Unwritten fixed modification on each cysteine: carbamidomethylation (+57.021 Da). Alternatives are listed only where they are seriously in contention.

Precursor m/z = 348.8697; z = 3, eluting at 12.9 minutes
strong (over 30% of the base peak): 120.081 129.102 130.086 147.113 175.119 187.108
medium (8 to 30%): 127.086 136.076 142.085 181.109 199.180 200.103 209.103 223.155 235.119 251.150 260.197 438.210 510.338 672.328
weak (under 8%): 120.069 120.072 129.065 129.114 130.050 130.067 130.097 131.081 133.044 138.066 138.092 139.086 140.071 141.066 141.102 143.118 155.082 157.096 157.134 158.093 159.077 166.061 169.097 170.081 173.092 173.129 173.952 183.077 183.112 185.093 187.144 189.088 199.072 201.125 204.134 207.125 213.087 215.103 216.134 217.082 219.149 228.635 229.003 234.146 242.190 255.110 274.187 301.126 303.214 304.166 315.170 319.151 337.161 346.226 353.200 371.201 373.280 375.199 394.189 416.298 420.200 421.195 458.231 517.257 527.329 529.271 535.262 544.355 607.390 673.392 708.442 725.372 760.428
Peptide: HAQTPHILK
Est. probability: 50%
Runners-up: HAQTPHIIK (prob. 50%)
Fragment assignments, assuming the first: [(129.102, "y1-H2O"), (130.086, "y1-NH3"), (147.113, "y1"), (181.109, "a2"), (187.144, "y3++"), (209.103, "b2"), (260.197, "y2"), (319.151, "b3-H2O"), (337.161, "b3"), (373.280, "y3"), (420.200, "b4-H2O"), (438.210, "b4"), (510.338, "y4"), (517.257, "b5-H2O"), (535.262, "b5"), (607.390, "y5"), (672.328, "b6"), (708.442, "y6")]

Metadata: The digest was prepared with trypsin. MS instrument: Q Exactive HF | fragmentation: HCD.